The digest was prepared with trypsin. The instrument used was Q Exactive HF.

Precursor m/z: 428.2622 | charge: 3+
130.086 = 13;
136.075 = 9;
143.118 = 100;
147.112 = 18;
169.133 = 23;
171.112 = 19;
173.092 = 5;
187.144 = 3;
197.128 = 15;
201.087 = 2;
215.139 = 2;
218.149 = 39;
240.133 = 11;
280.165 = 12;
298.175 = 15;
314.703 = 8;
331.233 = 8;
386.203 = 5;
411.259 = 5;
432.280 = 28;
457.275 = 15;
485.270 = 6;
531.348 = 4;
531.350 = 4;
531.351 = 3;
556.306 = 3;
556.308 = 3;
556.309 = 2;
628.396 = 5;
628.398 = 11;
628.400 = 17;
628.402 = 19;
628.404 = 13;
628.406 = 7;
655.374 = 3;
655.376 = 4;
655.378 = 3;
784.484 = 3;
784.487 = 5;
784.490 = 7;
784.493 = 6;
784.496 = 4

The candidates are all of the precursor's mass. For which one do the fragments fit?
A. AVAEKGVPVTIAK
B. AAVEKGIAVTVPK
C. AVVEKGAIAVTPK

Option A: AVAEKGVPVTIAK.

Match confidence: 99%
Ion assignments: y1 = 147.112; y2 = 218.149; y3 = 331.233; y4 = 432.280; y5 = 531.350; y6 = 628.402; y6²⁺ = 314.703; y8 = 784.493; b2 = 171.112; b6 = 556.309; b7 = 655.378; y1-NH3 = 130.086; a2 = 143.118; int(VP-CO) = 169.133; int(AE-CO) = 173.092; int(TI-CO) = 187.144; int(VP) = 197.128; int(AE) = 201.087; int(TI) = 215.139; int(PVT-H2O) = 280.165; int(PVT) = 298.175; int(AEKG) = 386.203; int(PVTI) = 411.259